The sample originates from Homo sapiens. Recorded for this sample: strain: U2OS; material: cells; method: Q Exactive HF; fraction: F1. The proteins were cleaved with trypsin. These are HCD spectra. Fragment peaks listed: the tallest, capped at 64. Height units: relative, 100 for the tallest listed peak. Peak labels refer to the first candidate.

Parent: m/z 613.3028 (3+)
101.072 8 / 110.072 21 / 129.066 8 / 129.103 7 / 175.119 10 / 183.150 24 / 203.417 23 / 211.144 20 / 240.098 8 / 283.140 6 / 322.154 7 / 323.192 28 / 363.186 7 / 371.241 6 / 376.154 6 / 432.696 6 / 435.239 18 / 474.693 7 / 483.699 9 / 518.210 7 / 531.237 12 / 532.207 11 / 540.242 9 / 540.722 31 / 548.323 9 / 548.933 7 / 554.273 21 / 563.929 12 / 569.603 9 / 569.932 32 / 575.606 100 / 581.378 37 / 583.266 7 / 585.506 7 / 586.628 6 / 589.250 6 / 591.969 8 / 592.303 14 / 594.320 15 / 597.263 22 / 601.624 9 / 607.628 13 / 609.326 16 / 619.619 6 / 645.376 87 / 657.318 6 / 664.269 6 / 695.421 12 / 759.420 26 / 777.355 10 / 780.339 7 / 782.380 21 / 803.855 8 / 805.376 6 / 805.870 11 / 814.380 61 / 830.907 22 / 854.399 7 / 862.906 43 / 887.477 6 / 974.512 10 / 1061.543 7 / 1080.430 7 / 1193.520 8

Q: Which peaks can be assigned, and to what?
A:
m/z 175.119: y(1) +R
m/z 322.154: y(2) +M[Oxidation]
m/z 435.239: y(3) +I
m/z 548.323: y(4) +L
m/z 645.376: y(5) +P
m/z 323.192: y(5)²⁺
m/z 759.420: y(6) +N
m/z 887.477: y(7) +Q
m/z 974.512: y(8) +S
m/z 1061.543: y(9) +S
m/z 657.318: y(11)²⁺ +DH
m/z 814.380: y(14)²⁺ +GQE
m/z 862.906: y(15)²⁺ +P
m/z 575.606: y(15)³⁺
m/z 211.144: b(2) +LP
m/z 777.355: b(7)
m/z 432.696: b(8)²⁺ +S
m/z 540.242: b(10)²⁺ +SQ
m/z 1193.520: b(11) +N
m/z 597.263: b(11)²⁺
m/z 371.241: y(3)-CH4SO
m/z 581.378: y(5)-CH4SO
m/z 695.421: y(6)-CH4SO
m/z 782.380: y(14)-CH4SO²⁺
m/z 805.376: y(14)-H2O²⁺
m/z 805.870: y(14)-NH3²⁺
m/z 830.907: y(15)-CH4SO²⁺
m/z 854.399: y(15)-NH3²⁺
m/z 531.237: b(10)-H2O²⁺
m/z 183.150: a(2)
m/z 591.969: precursor-CH4SO³⁺
m/z 607.628: precursor-NH3³⁺
m/z 283.140: int PGQ
m/z 664.269: int PGQEDH
m/z 101.072: imm(Q)
m/z 110.072: imm(H)
m/z 592.303: precursor-CH4SO³⁺+i

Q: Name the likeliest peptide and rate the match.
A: LPGQEDHSSQNPLIM[Oxidation]R
Posterior probability: 99%